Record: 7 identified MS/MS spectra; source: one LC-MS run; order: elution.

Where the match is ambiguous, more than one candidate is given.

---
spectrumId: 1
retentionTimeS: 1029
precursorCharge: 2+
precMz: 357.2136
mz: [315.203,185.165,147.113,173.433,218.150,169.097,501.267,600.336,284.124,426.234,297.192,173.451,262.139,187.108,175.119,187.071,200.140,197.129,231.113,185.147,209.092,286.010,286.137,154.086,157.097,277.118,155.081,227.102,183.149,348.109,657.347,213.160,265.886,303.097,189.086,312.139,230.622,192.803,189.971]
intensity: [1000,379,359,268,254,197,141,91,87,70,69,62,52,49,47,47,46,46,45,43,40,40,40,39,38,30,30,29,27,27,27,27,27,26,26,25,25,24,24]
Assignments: 147.11: y(1); 218.15: y(2); 315.20: y(3); 501.27: y(5); 600.34: y(6); 213.16: b(2); 200.14: y(2)-18; 297.19: y(3)-18; 426.23: y(4)-18; 185.17: a(2); 157.10: internal VG; 169.10: internal PA; 187.07: internal GE; 209.09: internal EP-18; 227.10: internal EP; 284.12: internal GEP; 286.14: internal VGE
Peptide: IVGEPAK
ID confidence: good

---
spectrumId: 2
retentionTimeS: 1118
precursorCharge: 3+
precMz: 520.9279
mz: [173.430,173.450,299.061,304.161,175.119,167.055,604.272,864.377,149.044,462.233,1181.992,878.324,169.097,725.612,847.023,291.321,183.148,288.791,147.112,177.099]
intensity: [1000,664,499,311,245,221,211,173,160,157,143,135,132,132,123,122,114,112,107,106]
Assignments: 175.12: y(1); 304.16: y(2); 604.27: y(5); 864.38: y(7); 169.10: b(2)
Peptide: APITKGEPYQGDER
ID confidence: good

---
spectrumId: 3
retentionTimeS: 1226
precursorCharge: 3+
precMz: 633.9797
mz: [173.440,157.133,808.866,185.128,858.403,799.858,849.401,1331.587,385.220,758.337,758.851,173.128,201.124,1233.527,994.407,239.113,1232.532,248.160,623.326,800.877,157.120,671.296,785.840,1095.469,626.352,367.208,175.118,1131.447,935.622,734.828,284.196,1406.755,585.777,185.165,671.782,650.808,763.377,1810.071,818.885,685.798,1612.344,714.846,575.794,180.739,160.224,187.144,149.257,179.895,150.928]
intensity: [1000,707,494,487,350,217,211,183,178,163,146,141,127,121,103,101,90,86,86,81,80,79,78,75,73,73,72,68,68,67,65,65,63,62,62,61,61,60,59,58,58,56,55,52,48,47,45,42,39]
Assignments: 248.16: y(2); 385.22: y(3); 623.33: y(5); 758.34: y(12)^2+; 808.87: y(13)^2+; 858.40: y(14)^2+; 185.13: b(2); 284.20: b(3); 367.21: y(3)-18; 799.86: y(13)-18^2+; 157.13: a(2); 173.13: internal VT-28; 201.12: internal VT; 239.11: internal TH
Peptide: ALVTSEEFREDTHHTK
ID confidence: good

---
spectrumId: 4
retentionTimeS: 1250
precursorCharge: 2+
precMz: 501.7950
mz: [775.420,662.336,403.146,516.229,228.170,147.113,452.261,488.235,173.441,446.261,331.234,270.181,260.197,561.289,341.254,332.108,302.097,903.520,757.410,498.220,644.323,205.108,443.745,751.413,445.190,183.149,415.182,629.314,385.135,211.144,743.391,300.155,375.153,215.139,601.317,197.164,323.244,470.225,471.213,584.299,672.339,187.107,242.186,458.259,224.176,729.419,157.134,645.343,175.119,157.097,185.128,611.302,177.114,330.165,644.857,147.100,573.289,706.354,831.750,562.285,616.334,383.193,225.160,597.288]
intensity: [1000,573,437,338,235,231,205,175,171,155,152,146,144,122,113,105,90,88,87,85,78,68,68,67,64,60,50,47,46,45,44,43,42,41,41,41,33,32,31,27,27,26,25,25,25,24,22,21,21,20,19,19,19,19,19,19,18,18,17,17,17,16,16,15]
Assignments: 147.11: y(1); 260.20: y(2); 331.23: y(3); 446.26: y(4); 561.29: y(5); 662.34: y(6); 775.42: y(7); 903.52: y(8); 452.26: y(8)^2+; 228.17: b(2); 341.25: b(3); 743.39: b(7); 242.19: y(2)-18; 644.32: y(6)-18; 757.41: y(7)-18; 443.75: y(8)-17^2+; 211.14: b(2)-17; 323.24: b(3)-18; 157.13: internal AI-28; 185.13: internal AI; 215.14: internal IT; 300.16: internal DAI; 302.10: internal DDA; 330.17: internal ITD; 332.11: internal TDD; 403.15: internal TDDA; 415.18: internal DDAI; 445.19: internal ITDD; 458.26: internal KITD
Peptide: VKITDDAIK
ID confidence: firm

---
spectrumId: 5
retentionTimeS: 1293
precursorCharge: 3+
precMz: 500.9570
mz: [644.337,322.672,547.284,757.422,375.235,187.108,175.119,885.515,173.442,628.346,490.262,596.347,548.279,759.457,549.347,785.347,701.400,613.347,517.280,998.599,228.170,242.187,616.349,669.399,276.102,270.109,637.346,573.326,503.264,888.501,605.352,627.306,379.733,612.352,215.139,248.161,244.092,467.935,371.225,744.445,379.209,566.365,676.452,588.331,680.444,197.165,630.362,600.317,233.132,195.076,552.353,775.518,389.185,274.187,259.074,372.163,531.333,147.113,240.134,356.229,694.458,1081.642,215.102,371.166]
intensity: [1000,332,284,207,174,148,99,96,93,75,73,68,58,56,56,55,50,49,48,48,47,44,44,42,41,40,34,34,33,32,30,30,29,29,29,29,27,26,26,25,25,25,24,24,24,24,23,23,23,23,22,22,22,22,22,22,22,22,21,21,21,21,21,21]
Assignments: 175.12: y(1); 274.19: y(2); 375.24: y(3); 490.26: y(4); 547.28: y(5); 644.34: y(6); 322.67: y(6)^2+; 757.42: y(7); 379.21: y(7)^2+; 885.52: y(8); 998.60: y(9); 573.33: y(10)^2+; 637.35: y(11)^2+; 701.40: y(12)^2+; 467.94: y(12)^3+; 228.17: b(2); 356.23: b(3); 503.26: b(4); 616.35: b(5); 744.45: b(6); 627.31: y(6)-17; 1081.64: y(10)-64; 605.35: y(11)-64^2+; 628.35: y(11)-18^2+; 669.40: y(12)-64^2+; 552.35: b(5)-64; 680.44: b(6)-64; 242.19: internal IK; 270.11: internal PGD; 276.10: internal QM(ox); 389.19: internal QM(ox)I; 517.28: internal KQM(ox)I
Peptide: VKQM(ox)IKLPGDTVR
ID confidence: firm

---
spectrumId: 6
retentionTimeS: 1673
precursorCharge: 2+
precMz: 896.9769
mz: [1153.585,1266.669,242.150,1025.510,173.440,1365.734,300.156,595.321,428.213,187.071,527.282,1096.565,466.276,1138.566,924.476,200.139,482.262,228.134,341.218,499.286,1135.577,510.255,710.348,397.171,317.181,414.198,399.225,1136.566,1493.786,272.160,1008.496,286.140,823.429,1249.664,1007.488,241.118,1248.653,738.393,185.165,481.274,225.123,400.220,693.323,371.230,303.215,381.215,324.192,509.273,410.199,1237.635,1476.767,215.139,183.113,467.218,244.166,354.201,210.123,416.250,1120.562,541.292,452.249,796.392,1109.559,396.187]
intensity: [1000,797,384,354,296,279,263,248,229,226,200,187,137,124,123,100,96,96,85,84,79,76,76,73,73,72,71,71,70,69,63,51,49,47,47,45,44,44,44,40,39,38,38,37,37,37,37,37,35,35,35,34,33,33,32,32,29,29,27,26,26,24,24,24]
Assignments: 303.22: y(2); 466.28: y(3); 595.32: y(4); 710.35: y(5); 823.43: y(6); 924.48: y(7); 1096.57: y(9); 1153.59: y(10); 1266.67: y(11); 1365.73: y(12); 1493.79: y(13); 187.07: b(2); 300.16: b(3); 428.21: b(4); 527.28: b(5); 693.32: y(5)-17; 1008.50: y(8)-17; 1135.58: y(10)-18; 1136.57: y(10)-17; 1248.65: y(11)-18; 1476.77: y(13)-17; 738.39: y(13)-18^2+; 410.20: b(4)-18; 509.27: b(5)-18; 510.26: b(5)-17; 272.16: a(3); 400.22: a(4); 499.29: a(5); 200.14: internal QV-28; 215.14: internal TI; 228.13: internal QV; 242.15: internal IQ; 341.22: internal IQV; 1249.66: y(11)-18 isotope
Peptide: GEIQVIGATTIDEYRK
ID confidence: firm

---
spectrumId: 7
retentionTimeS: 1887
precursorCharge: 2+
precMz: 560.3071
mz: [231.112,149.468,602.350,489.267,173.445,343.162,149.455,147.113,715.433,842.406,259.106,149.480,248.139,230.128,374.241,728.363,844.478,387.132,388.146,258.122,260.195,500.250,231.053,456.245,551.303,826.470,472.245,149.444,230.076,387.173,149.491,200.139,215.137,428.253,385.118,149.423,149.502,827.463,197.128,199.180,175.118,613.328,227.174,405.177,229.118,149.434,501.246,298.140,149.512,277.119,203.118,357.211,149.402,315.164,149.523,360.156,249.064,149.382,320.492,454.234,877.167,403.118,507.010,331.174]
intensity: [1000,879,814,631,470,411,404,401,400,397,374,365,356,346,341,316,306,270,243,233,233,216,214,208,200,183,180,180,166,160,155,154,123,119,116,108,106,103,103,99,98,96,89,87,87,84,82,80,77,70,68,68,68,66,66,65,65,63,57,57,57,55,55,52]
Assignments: 147.11: y(1); 260.20: y(2); 374.24: y(3); 489.27: y(4); 602.35: y(5); 715.43: y(6); 844.48: y(7); 405.18: b(3); 357.21: y(3)-17; 472.25: y(4)-17; 826.47: y(7)-18; 258.12: b(2)-18; 259.11: b(2)-17; 388.15: b(3)-17; 500.25: b(4)-18; 613.33: b(5)-18; 728.36: b(6)-18; 842.41: b(7)-18; 248.14: a(2); 551.30: prec-18^2+; 199.18: internal IL-28; 227.17: internal IL; 229.12: internal LD; 230.08: internal DN; 277.12: internal FE; 343.16: internal LDN; 456.25: internal ILDN
Peptide: QFEILDNIK
ID confidence: firm

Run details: Sample organism: Clostridioides difficile 630. Sample details: strain: 630; material: cell lysate; extract: RNA-bait pull-down eluate (streptavidin beads). The enzyme used for digestion was trypsin. The fragmentation method was HCD, and the measurements were made on Orbitrap Fusion.